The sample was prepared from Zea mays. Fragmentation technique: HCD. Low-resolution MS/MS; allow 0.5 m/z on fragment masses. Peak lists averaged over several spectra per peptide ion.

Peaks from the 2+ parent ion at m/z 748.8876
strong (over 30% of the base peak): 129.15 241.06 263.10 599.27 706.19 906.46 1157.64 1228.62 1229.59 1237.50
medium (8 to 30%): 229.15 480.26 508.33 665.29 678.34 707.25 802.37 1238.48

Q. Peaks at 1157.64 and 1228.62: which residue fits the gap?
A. Peak-to-peak difference 70.98; matches alanine (A), residue mass 71.04.

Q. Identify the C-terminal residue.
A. K (lysine).

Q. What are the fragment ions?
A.
m/z 678.34: y6
m/z 906.46: y8
m/z 1157.64: y10
m/z 1228.62: y11
m/z 706.19: b6
m/z 1237.50: b11
m/z 129.15: y1-H2O
m/z 802.37: b7-NH3
m/z 508.33: b9-H2O++
m/z 241.06: a2
m/z 707.25: b6 isotope
m/z 1229.59: y11 isotope
m/z 1238.48: b11 isotope

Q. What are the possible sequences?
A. MHANHDLITGFLK (confident, 99%)

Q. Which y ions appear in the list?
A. y6, y8, y10 and y11.